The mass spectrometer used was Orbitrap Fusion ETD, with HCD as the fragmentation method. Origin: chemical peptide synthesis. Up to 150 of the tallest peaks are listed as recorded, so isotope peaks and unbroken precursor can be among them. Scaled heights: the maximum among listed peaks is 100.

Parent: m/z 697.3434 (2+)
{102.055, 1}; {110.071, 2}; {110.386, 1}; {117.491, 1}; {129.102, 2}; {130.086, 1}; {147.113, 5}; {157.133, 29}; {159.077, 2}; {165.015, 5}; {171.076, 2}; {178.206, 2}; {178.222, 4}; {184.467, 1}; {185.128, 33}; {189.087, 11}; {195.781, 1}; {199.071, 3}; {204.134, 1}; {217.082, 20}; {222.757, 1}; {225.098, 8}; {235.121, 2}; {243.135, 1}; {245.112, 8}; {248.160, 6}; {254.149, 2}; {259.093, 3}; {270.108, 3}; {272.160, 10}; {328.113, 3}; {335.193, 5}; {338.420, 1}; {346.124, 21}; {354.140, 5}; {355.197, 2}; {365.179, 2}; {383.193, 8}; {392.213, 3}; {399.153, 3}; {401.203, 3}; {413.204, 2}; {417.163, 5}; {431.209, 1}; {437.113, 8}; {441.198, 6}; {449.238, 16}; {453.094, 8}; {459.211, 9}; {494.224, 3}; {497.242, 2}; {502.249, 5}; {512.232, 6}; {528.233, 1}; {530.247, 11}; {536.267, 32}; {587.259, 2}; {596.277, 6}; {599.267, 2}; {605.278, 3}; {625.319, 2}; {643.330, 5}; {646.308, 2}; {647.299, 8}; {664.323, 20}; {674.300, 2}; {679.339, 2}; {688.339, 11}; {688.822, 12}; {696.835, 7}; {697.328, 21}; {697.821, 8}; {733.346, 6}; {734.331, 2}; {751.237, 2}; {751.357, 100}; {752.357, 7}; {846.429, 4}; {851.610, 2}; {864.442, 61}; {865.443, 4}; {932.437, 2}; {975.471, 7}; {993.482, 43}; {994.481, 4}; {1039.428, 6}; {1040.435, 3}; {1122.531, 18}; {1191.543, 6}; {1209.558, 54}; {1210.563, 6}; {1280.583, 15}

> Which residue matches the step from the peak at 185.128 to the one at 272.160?
Taking the difference yields 87.032, in agreement with serine (S), residue mass 87.032.

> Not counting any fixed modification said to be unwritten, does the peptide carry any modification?
No, none to report.

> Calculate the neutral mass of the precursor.
1392.672 Da, the result of (m/z minus 1.00728) times 2.

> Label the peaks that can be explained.
102.055 is immonium E | 129.102 is y1-H2O | 130.086 is y1-NH3 | 147.113 is y1 | 157.133 is a2 | 159.077 is internal AS | 171.076 is internal ST-H2O | 185.128 is b2 | 189.087 is internal ST | 199.071 is internal SE-H2O | 217.082 is internal SE | 243.135 is internal EL | 248.160 is y2 | 254.149 is b3-H2O | 259.093 is internal EE | 272.160 is b3 | 328.113 is internal SEE-H2O | 335.193 is y3 | 346.124 is internal SEE | 383.193 is b4-H2O | 392.213 is y4 | 401.203 is b4 | 417.163 is internal ASEE | 449.238 is y5 | 459.211 is internal SEEL | 497.242 is y10^2 | 502.249 is a5 | 512.232 is b5-H2O | 530.247 is b5 | 536.267 is y6 | 596.277 is y12-H2O^2 | 605.278 is y12^2 | 625.319 is b6-H2O | 643.330 is b6 | 646.308 is y7-H2O | 647.299 is y7-NH3 | 664.323 is y7 | 688.339 is p-H2O^2 | 688.822 is p-NH3^2 | 733.346 is y8-H2O | 734.331 is y8-NH3 | 751.357 is y8 | 752.357 is y8 M+1 | 846.429 is y9-H2O | 864.442 is y9 | 865.443 is y9 M+1 | 975.471 is y10-H2O | 993.482 is y10 | 994.481 is y10 M+1 | 1122.531 is y11 | 1191.543 is y12-H2O | 1209.558 is y12 | 1210.563 is y12 M+1 | 1280.583 is y13

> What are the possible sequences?
LASEELSQSGGSTK, 99%

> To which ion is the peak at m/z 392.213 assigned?
The m/z 392.213 peak is y4, meaning the last 4 residues (GSTK), charge 1+.

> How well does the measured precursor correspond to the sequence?
Calculated m/z: 697.3439; error: -0.7 ppm.

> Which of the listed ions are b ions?
b2, b3, b4, b5 and b6.